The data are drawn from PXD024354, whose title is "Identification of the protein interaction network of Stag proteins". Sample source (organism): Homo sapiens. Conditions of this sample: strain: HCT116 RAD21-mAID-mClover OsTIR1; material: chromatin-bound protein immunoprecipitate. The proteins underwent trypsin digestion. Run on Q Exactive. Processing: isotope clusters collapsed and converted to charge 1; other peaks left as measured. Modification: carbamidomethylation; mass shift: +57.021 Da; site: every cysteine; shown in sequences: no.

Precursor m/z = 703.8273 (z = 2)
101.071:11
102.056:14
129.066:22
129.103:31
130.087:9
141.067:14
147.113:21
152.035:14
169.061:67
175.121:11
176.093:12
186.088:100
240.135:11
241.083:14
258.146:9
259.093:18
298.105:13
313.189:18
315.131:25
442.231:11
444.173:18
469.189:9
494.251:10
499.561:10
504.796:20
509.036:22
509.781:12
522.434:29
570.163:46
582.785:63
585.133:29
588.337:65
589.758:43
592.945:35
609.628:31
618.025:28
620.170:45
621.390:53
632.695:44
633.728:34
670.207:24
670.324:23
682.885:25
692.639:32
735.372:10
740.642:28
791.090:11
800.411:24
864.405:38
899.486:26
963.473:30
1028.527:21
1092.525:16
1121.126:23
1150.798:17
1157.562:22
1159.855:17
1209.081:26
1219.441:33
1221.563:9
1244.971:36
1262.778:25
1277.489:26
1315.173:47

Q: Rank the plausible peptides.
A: GQEEVEM(ox)PSKEK, very high

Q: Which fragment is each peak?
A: 147.113 -> y1, 588.337 -> y5, 735.372 -> y6, 864.405 -> y7, 963.473 -> y8, 1092.525 -> y9, 1221.563 -> y10, 186.088 -> b2, 315.131 -> b3, 444.173 -> b4, 129.103 -> y1-H2O, 130.087 -> y1-NH3, 258.146 -> y2-H2O, 800.411 -> y7-CH4SO, 899.486 -> y8-CH4SO, 1028.527 -> y9-CH4SO, 1157.562 -> y10-CH4SO, 169.061 -> b2-NH3, 298.105 -> b3-NH3, 313.189 -> internal-PSK, 442.231 -> internal-PSKE, 101.071 -> imm Q, 102.056 -> imm E

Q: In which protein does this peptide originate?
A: Protein RRP5 homolog (PDCD11, Q14690), residues 1446 to 1457.